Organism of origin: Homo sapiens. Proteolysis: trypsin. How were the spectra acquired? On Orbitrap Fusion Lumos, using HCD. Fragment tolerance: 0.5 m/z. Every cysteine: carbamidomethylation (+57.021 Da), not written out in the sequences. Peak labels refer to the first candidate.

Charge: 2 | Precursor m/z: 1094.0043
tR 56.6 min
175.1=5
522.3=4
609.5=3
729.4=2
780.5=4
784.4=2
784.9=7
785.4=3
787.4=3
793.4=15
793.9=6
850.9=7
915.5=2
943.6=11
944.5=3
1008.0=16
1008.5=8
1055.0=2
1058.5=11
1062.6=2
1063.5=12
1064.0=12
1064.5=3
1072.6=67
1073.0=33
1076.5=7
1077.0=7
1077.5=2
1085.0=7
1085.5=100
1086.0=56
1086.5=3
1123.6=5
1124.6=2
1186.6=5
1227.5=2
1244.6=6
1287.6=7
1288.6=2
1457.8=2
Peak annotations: 175.1 is y1+; 522.3 is y4+; 609.5 is y5+; 780.5 is y7+; 784.4 is y14-H2O++; 787.4 is b7+; 793.4 is y14++; 850.9 is y15++; 915.5 is y16++; 943.6 is y8+; 944.5 is y8+ 13C; 1008.0 is y18++; 1058.5 is y9+; 1085.0 is p-H2O++; 1186.6 is y10+; 1227.5 is b11-NH3+; 1244.6 is b11+; 1287.6 is y11+; 1288.6 is y11+ 13C; 1457.8 is y13+
Top hit: [Carbamyl]-EGQEDQGLTKDYGNSPLHR (probable)
PTMs: carbamylation on the N-terminus
Molecular formula: C90H139N29O35
Matched intensity: 26%
Bond coverage: 14 of 18
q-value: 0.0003
Protein: Polypyrimidine tract-binding protein 1 (PTBP1, P26599)
Residues: 445-463
Residues the ladder does not order: G2-Q3, G13-N14, P16-H18